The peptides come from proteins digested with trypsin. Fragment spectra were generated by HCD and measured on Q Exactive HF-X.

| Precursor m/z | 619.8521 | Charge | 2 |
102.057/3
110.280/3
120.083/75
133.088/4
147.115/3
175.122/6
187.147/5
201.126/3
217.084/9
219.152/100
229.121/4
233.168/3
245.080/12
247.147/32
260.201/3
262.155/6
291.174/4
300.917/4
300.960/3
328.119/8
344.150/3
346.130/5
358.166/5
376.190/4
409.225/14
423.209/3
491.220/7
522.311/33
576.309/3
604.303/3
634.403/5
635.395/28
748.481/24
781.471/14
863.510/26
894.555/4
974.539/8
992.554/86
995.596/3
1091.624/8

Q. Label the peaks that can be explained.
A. 102.057 (immonium E), 120.083 (immonium F), 175.122 (y1), 201.126 (internal VE-CO), 219.152 (a2), 229.121 (internal VE), 247.147 (b2), 262.155 (y2), 344.150 (internal VED), 358.166 (internal EDL), 376.190 (b3), 409.225 (y3), 491.220 (b4), 522.311 (y4), 576.309 (a5), 604.303 (b5), 635.395 (y5), 748.481 (y6), 863.510 (y7), 974.539 (y8-H2O), 992.554 (y8), 1091.624 (y9)

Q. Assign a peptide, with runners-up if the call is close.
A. FVEDLILFSR
Confidence: confident, 99%
Another precursor seems to contribute: DETIFFQVIK, 2+, precursor 620.34. Ions: 147.115 (y1), 245.080 (b2), 260.201 (y2), 346.130 (b3), 634.403 (y5), 781.471 (y6), 894.555 (y7)